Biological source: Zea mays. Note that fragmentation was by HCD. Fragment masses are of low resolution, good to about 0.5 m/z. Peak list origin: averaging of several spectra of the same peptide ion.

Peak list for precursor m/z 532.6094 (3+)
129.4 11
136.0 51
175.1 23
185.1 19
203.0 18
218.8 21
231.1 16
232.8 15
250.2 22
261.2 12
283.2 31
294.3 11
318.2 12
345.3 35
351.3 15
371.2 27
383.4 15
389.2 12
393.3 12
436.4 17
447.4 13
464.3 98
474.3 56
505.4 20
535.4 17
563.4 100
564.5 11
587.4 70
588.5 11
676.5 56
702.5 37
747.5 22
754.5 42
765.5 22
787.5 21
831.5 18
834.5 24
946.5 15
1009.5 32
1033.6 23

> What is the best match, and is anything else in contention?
{"RHGLVSDEDIEGLR": "99%"}

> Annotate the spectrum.
mz,ion
175.1,y1
232.8,b4++
294.3,b2
345.3,y3
351.3,b3
383.4,b7++
436.4,a4
464.3,b4
474.3,y4
505.4,b9++
535.4,a5
563.4,b5
564.5,b5 isotope
587.4,y5
588.5,y5 isotope
702.5,y6
765.5,b7
831.5,y7
946.5,y8
1009.5,b9
1033.6,y9

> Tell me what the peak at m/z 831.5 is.
m/z 831.5 is y7: the last 7 residues (EDIEGLR), charge 1+.

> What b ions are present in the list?
b2, b3, b4, b5, b7 and b9.

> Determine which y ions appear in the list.
y1, y3, y4, y5, y6, y7, y8 and y9.